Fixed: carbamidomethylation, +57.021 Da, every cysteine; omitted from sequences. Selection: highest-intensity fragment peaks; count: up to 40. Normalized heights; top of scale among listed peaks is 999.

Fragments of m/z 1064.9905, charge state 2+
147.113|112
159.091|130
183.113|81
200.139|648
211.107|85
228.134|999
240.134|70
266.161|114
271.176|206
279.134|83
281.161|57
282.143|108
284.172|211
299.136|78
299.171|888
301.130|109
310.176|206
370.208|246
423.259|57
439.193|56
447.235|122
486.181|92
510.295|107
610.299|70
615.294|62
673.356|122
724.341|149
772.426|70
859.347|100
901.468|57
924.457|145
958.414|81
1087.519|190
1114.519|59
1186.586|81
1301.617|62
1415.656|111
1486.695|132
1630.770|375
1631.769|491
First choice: DGLGGGWANDVYSINYYHK
Confidence in the match: confident, 99%
PTMs: none
Calculated mass: 2127.9650 Da
Error: +0.7 ppm
Backbone bonds with an ion: 11 of 18
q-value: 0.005
Neutral mass: 2127.966 Da
Residues whose order the peaks leave open: D1-W7, S13-I14
Fragment matches:
y1 147.11
imm W 159.09
internal GLG 228.13
y2-H2O 266.16
y2 284.17
internal GGW 301.13
b6-H2O 439.19
y3 447.24
y4 610.30
y5 724.34
y7 924.46
y8 1087.52
y9 1186.59
y10 1301.62
y11 1415.66
y12 1486.70

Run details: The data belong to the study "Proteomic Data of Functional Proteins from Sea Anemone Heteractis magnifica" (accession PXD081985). Recorded for this sample: organism: Heteractis magnifica; material: tentacle tissue. Peptides were generated by digestion with trypsin. The fragmentation method was HCD, and the measurements were made on Q Exactive.